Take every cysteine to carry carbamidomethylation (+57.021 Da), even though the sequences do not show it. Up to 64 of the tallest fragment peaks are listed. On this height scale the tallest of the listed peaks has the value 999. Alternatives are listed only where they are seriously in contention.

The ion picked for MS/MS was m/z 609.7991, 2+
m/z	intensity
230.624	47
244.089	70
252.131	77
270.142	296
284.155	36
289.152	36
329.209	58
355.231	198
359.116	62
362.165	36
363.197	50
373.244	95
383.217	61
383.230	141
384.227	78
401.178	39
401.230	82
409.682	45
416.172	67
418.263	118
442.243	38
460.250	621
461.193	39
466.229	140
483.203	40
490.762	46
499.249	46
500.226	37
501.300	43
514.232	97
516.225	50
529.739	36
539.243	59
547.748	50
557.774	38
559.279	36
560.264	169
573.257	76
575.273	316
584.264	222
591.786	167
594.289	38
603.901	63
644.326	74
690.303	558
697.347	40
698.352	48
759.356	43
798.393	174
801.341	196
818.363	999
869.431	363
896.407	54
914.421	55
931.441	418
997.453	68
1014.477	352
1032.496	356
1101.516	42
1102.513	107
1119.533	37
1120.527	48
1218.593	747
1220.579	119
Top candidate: VSTLQDN[Deamidated]PSTR
Probability: 99%
Modified residues: deamidation on N7
Molecular formula: C49H83N15O21
Precursor mass error: -4.2 ppm
Bonds covered: 8 of 10
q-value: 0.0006
Source protein: Large ribosomal subunit protein uL30 (rpmD, B8H4F2)
Protein's organism: Caulobacter vibrioides
Order not shown by the fragments: S9-R11
Assigned peaks: {"y7": 818.363, "precursor": 1218.593, "y4": 460.250, "y6": 690.303, "y8": 931.441, "y9": 1032.496, "y9-H2O": 1014.477, "y5": 575.273, "b3-H2O": 270.142, "y7-NH3": 801.341, "y10(2+)": 560.264, "b4-H2O": 383.230, "y8(2+)": 466.229, "y10-NH3": 1102.513, "b6": 644.326, "int QDN[Deamidated]": 359.116, "y8-NH3": 914.421, "y3": 363.197, "y10 iso1": 1120.527, "y7(2+)": 409.682, "b7": 759.356, "y10-H2O": 1101.516, "y7-NH3(2+)": 401.178, "y4-H2O": 442.243, "y10": 1119.533}

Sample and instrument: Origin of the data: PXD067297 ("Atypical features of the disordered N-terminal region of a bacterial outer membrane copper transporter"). The biological material was derived from Caulobacter vibrioides NA1000. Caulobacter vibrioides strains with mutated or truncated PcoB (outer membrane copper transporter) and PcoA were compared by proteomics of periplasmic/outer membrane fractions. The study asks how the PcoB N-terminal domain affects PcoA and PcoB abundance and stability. The sample: strain: NA1000; medium: PYE. Proteins were digested with trypsin. Analysis was carried out on timsTOF Pro.